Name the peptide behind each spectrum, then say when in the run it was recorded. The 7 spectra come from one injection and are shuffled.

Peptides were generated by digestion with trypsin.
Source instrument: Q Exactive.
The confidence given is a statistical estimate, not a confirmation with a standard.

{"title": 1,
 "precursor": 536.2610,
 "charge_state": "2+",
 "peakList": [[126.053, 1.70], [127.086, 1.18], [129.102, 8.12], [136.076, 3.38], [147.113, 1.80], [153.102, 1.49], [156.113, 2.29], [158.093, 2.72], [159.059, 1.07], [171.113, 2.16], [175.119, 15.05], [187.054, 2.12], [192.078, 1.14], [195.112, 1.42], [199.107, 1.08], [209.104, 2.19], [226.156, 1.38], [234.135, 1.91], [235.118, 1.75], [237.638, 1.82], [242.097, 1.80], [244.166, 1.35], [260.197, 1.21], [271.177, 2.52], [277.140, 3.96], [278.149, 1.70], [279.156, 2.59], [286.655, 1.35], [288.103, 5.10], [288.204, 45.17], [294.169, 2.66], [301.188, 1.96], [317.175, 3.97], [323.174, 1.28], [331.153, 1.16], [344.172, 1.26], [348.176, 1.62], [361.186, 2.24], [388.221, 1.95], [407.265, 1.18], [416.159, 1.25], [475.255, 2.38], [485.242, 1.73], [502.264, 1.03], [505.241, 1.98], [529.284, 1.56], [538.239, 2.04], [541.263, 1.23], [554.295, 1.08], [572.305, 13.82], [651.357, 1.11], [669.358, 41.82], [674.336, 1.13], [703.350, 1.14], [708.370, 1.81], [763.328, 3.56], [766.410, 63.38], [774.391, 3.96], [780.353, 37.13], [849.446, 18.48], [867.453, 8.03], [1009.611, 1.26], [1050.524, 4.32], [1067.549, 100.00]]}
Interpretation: CTTPPPSSGPK
Conf.: very high
Annotated peaks: 129.102: y1-H2O, 147.113: y1, 187.054: b2-H2O, 226.156: y2-H2O, 244.166: y2, 286.655: y6^2+, 288.103: b3-H2O, 301.188: y3, 388.221: y4, 475.255: y5, 554.295: y6-H2O, 572.305: y6, 669.358: y7, 766.410: y8, 849.446: y9-H2O, 867.453: y9
Eluted at 4.2 min

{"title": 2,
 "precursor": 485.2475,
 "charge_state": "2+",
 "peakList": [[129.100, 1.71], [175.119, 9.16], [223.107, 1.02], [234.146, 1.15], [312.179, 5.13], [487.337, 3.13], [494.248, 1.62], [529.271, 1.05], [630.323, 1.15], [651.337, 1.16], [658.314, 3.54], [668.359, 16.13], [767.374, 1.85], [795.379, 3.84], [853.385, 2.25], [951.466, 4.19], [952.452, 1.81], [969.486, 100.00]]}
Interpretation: VSDAREHR
Conf.: very high
Annotated peaks: 175.119: y1, 312.179: y2, 494.248: int. AREH, 529.271: b5, 630.323: a6, 651.337: y5-NH3, 658.314: b6, 668.359: y5, 795.379: b7, 853.385: y7-NH3, 969.486: p
Eluted at 1.2 min

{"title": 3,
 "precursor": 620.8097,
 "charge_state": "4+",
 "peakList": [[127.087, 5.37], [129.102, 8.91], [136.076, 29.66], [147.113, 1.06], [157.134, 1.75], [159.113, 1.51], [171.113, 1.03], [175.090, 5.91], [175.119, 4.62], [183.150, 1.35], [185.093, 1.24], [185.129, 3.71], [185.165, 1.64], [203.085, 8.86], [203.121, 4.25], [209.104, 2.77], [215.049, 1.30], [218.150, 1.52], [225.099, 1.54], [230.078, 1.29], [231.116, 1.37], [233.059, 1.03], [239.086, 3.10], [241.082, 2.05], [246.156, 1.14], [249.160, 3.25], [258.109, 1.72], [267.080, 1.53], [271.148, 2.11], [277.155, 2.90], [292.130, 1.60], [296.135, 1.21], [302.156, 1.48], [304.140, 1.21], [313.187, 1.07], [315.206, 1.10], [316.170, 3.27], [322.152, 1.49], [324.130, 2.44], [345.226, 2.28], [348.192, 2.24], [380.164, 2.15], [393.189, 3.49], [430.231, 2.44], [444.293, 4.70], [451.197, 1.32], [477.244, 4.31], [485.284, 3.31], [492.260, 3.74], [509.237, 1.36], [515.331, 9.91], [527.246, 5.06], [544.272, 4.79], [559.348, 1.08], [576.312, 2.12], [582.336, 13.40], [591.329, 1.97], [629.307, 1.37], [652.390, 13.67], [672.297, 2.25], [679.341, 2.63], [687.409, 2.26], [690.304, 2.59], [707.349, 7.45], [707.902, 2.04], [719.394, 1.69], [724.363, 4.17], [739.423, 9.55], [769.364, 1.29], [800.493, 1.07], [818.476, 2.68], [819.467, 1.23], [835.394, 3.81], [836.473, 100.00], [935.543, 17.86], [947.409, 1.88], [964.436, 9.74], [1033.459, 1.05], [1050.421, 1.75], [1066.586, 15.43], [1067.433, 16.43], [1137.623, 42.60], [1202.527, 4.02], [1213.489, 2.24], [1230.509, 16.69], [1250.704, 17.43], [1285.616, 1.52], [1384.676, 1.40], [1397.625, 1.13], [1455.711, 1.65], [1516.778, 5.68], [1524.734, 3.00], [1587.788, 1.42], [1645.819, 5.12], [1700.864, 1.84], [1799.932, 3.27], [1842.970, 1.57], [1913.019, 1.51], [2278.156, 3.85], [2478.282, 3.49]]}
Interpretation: KSVDNYQECYLAMVPSHAVVAR
Conf.: very high
Annotated peaks: 136.076: Imm-Y, 157.134: int. LA-CO, 171.113: int. AV, 175.090: int. AM-CO, 175.119: y1, 185.093: int. PS, 185.129: int. LA, 203.085: int. AM, 203.121: int. MV-CO, 209.104: int. HA, 215.049: int. EC-H2O, 225.099: int. SH, 230.078: int. DN, 231.116: int. MV, 233.059: int. EC, 239.086: int. CY-CO, 246.156: y2, 249.160: int. YL-CO, 258.109: int. QE, 267.080: int. CY, 277.155: int. YL, 292.130: int. YQ, 296.135: int. SHA, 302.156: int. AMV, 304.140: int. PSH-H2O, 315.206: b3, 316.170: int. LAM, 322.152: int. PSH, 345.226: y3, 348.192: int. YLA, 380.164: int. CYL, 393.189: int. PSHA, 430.231: b4, 444.293: y4, 492.260: int. PSHAV, 515.331: y5, 527.246: b5-NH3, 544.272: b5, 591.329: int. PSHAVV, 652.390: y6, 672.297: b11^2+, 690.304: b6-NH3, 739.423: y7, 769.364: b21^3+, 835.394: b7, 836.473: y8, 935.543: y9, 947.409: b8-NH3, 964.436: b8, 1050.421: b9-NH3, 1066.586: y10, 1137.623: y11, 1213.489: b10-NH3, 1230.509: b10, 1250.704: y12, 1516.778: y14, 1645.819: y15
Eluted at 8.3 min

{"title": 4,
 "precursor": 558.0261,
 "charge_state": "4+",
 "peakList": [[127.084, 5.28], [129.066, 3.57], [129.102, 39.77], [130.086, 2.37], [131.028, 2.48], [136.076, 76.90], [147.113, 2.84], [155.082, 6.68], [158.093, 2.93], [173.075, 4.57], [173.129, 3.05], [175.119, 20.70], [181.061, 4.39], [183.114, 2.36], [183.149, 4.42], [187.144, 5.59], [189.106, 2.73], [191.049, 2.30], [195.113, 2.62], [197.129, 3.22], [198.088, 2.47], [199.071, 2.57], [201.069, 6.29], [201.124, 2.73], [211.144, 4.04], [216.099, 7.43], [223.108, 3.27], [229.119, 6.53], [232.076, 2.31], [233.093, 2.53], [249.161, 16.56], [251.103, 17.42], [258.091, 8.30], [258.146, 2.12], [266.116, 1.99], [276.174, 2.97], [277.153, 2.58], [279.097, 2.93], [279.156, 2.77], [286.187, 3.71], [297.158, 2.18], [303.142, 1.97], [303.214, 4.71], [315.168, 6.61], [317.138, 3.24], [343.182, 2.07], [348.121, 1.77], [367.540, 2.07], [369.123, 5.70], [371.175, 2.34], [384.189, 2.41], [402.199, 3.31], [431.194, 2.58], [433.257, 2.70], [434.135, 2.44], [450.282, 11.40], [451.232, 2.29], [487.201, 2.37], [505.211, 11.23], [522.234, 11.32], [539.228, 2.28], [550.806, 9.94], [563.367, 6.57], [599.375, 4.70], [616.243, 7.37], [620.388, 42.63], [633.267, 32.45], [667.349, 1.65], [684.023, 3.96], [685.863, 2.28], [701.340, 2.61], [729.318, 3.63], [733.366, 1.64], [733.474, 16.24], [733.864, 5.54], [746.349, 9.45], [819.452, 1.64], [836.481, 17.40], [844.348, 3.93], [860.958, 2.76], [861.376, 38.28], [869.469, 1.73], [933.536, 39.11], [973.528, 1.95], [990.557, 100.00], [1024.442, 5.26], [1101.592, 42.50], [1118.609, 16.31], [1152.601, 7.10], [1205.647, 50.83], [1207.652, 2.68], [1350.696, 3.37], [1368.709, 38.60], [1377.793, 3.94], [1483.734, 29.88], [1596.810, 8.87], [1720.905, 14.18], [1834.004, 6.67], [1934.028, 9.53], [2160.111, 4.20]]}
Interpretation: KADSCQLDYSQGPCLGLFKR
Conf.: very high
Annotated peaks: 136.076: Imm-Y, 155.082: int. GP, 158.093: y1-NH3, 173.075: int. PC-CO, 175.119: y1, 183.114: b2-NH3, 191.049: int. SC, 198.088: int. SQ-H2O, 201.069: int. PC, 201.124: int. LD-CO, 216.099: int. SQ, 223.108: int. YS-CO, 229.119: int. LD, 232.076: int. CQ, 233.093: int. YS-H2O, 251.103: int. YS, 258.091: int. GPC, 279.097: int. DY, 286.187: y2-NH3, 297.158: b3-H2O, 303.214: y2, 315.168: b3, 317.138: b6^2+, 371.175: int. GPCL, 384.189: b4-H2O, 402.199: b4, 431.194: b8^2+, 433.257: y3-NH3, 434.135: int. DSCQ, 450.282: y3, 487.201: b5-H2O, 505.211: b5, 563.367: y4, 616.243: b6-NH3, 620.388: y5, 633.267: b6, 729.318: b7-NH3, 733.366: y13-H2O^2+, 733.474: y6, 733.864: y13-NH3^2+, 746.349: b7, 819.452: y7-NH3, 836.481: y7, 844.348: b8-NH3, 861.376: b8, 933.536: y8, 973.528: y9-NH3, 990.557: y9, 1024.442: b9, 1101.592: y10-NH3, 1118.609: y10, 1205.647: y11, 1350.696: y12-H2O, 1368.709: y12, 1483.734: y13, 1596.810: y14
Eluted at 8.5 min

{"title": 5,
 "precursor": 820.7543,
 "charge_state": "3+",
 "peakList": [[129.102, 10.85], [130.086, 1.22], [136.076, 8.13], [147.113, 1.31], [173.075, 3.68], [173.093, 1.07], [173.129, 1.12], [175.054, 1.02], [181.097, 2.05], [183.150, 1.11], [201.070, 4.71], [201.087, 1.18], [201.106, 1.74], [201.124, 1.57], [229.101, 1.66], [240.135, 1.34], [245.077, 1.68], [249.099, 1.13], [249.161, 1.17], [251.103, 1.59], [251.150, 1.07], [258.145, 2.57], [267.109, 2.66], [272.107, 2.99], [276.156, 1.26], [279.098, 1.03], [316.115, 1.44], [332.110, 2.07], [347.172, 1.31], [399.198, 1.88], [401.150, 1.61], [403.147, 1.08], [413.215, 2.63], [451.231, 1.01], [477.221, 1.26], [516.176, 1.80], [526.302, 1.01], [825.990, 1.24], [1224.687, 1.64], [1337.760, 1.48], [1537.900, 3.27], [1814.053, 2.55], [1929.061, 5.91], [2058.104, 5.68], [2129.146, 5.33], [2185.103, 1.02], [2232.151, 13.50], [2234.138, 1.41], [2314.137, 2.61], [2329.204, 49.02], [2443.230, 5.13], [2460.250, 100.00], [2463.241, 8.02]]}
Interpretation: MPCAEDYLSLILNRLCVLHEK
Conf.: very high
Annotated peaks: 129.102: y1-H2O, 130.086: y1-NH3, 136.076: Imm-Y, 147.113: y1, 173.075: int. PC-CO, 173.093: int. AE-CO, 173.129: int. LS-CO, 175.054: int. CA, 201.070: int. PC, 201.087: int. AE, 201.106: a2, 201.124: int. LS, 229.101: b2, 245.077: int. ED, 249.099: int. HE-H2O, 251.103: int. DY-CO, 251.150: int. LH, 258.145: y2-H2O, 267.109: int. HE, 272.107: int. PCA, 276.156: y2, 279.098: int. DY, 316.115: int. AED, 332.110: b3, 401.150: int. PCAE, 403.147: b4, 413.215: y3, 516.176: int. PCAED, 526.302: y4, 825.990: y14^2+, 1224.687: y10, 1537.900: y13, 1814.053: y15, 1929.061: y16, 2058.104: y17, 2129.146: y18, 2185.103: b19, 2232.151: y19, 2314.137: b20, 2329.204: y20, 2460.250: p
Eluted at 12.0 min

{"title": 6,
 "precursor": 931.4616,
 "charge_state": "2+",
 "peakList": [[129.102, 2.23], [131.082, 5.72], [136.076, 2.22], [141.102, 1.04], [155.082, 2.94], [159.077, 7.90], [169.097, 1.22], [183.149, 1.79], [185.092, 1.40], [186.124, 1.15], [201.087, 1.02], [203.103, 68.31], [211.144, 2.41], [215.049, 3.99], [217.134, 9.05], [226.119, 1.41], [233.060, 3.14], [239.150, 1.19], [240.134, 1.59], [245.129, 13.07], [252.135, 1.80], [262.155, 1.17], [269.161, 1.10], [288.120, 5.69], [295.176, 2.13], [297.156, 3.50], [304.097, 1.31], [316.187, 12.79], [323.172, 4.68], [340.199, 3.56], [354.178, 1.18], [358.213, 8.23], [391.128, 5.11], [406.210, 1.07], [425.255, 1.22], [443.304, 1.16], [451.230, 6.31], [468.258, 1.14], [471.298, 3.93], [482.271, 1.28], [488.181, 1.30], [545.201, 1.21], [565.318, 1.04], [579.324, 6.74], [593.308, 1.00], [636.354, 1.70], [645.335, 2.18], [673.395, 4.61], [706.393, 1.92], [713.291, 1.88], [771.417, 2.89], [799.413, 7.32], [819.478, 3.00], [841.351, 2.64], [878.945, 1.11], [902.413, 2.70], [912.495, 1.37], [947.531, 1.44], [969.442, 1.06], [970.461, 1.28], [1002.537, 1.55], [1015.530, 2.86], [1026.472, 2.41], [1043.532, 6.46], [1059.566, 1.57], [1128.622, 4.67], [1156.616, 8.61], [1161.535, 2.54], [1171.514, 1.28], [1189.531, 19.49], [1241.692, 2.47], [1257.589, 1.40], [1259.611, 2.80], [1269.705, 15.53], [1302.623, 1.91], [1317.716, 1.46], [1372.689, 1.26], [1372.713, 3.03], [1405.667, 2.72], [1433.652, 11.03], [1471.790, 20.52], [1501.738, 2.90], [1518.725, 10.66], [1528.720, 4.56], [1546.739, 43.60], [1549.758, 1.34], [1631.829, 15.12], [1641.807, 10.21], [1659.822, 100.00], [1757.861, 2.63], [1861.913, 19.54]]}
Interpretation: SAECPGPAQKGYPFILPS
Conf.: very high
Annotated peaks: 131.082: a2, 136.076: Imm-Y, 141.102: int. PA-CO, 155.082: int. PG, 159.077: b2, 169.097: int. PA, 183.149: int. LP-CO, 185.092: y2-H2O, 186.124: int. KG, 201.087: int. AE, 203.103: y2, 211.144: int. LP, 215.049: int. EC-H2O, 217.134: int. PF-CO, 226.119: int. GPA, 233.060: int. EC, 245.129: int. PF, 252.135: int. PGP, 288.120: b3, 297.156: int. PAQ, 304.097: int. AEC, 316.187: y3, 323.172: int. PGPA, 354.178: int. GPAQ, 358.213: int. PFI, 391.128: b4, 451.230: int. PGPAQ, 471.298: int. PFIL, 482.271: int. PAQKG, 488.181: b5, 545.201: b6, 579.324: int. PGPAQK, 645.335: int. PAQKGY, 673.395: y6, 713.291: b8, 841.351: b9, 878.945: b17^2+, 969.442: b10, 1026.472: b11, 1161.535: a12, 1171.514: b12-H2O, 1189.531: b12, 1317.716: y12, 1405.667: a14, 1433.652: b14, 1471.790: y14, 1528.720: b15-H2O, 1546.739: b15, 1631.829: a16, 1641.807: b16-H2O, 1659.822: b16, 1757.861: y17-NH3, 1861.913: p
Eluted at 9.1 min

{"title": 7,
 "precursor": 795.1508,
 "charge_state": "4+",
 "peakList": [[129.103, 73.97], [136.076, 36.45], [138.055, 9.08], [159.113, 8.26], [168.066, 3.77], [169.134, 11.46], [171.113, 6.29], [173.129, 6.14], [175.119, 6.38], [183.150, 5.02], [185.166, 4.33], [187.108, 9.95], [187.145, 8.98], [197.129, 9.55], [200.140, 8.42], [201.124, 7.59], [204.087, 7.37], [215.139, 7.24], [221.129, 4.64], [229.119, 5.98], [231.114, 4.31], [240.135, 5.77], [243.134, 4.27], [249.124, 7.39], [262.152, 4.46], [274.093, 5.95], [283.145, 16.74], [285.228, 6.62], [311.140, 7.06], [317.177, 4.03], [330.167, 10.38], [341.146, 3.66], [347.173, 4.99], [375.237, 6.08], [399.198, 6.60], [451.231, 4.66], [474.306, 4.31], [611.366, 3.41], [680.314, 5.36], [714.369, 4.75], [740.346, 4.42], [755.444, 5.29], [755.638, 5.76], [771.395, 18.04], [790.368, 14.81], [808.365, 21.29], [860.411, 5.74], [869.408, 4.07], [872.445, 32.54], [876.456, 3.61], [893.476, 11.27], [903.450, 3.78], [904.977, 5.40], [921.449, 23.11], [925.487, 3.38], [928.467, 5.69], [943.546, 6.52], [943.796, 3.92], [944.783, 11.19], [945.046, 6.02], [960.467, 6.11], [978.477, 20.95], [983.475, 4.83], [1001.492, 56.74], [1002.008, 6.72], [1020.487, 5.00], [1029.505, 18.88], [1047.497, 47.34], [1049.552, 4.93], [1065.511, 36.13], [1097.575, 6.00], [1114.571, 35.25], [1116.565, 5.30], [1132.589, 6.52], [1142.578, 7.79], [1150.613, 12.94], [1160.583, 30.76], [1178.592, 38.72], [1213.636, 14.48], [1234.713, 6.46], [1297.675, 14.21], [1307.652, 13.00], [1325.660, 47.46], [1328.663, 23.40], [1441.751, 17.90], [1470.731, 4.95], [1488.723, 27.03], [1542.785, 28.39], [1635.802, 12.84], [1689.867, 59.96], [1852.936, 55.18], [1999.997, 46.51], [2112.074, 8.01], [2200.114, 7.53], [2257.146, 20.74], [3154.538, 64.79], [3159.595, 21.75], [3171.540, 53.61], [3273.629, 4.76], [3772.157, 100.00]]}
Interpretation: EHRQEAGLGSLFYFTLDVLETGCHVLSR
Conf.: very high
Annotated peaks: 136.076: Imm-Y, 171.113: int. GL, 173.129: int. SL-CO, 175.119: y1, 187.145: int. TL-CO, 197.129: int. TL-H2O, 201.124: int. SL, 215.139: int. TL, 221.129: int. FT-CO, 229.119: int. LD, 231.114: int. FT-H2O, 243.134: int. LE, 249.124: int. FT, 262.152: y2, 283.145: int. FY-CO, 311.140: int. FY, 330.167: int. TLD, 375.237: y3, 474.306: y4, 611.366: y5, 680.314: b5, 714.369: y6, 771.395: y7, 790.368: b7-H2O, 808.365: b7, 860.411: b15-NH3^2+, 872.445: y8, 876.456: y24^3+, 903.450: b8-H2O, 921.449: b8, 960.467: b9-H2O, 978.477: b9, 983.475: y9-H2O, 1001.492: y9, 1047.497: b10-H2O, 1065.511: b10, 1114.571: y10, 1160.583: b11-H2O, 1178.592: b11, 1213.636: y11, 1297.675: a12, 1307.652: b12-H2O, 1325.660: b12, 1328.663: y12, 1441.751: y13, 1470.731: b13-H2O, 1488.723: b13, 1542.785: y14, 1635.802: b14, 1689.867: y15, 1852.936: y16, 1999.997: y17, 2200.114: y19, 2257.146: y20
Eluted at 13.7 min